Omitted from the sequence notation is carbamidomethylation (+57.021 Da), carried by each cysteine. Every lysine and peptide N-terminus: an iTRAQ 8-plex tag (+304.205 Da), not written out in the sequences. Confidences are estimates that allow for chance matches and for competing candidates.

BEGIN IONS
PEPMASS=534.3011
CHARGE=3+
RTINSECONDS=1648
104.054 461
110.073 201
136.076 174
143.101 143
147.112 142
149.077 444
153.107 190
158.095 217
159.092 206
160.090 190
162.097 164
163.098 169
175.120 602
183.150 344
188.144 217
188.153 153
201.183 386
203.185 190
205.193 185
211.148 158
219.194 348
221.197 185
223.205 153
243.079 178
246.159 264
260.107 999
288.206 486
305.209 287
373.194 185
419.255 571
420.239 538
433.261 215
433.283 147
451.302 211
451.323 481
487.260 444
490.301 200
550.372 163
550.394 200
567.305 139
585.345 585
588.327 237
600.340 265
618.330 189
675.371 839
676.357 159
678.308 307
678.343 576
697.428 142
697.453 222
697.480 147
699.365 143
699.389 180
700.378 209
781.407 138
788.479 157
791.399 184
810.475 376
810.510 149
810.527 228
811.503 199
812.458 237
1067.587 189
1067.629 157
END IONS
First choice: DGSNLPILPSQR (prob. 99%)
Modifications: only the fixed ones; Calculated mass: 1599.8887 Da; Error: -4.5 ppm; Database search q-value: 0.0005; From protein: C2 domain-containing protein (MYOF, A0ABI7XJ63); Precursor neutral mass: 1599.881 Da
Fragment matches: y1 at 175.120 | b4 at 678.343 | b1 at 420.239 | y4 at 487.260 | y7 at 810.475 | whole tag at 305.209 | y5 at 600.340 | y1-NH3 at 158.095

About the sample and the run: Sample origin: Felis catus. Digestion was done with trypsin. What were the spectra measured on? TripleTOF 5600.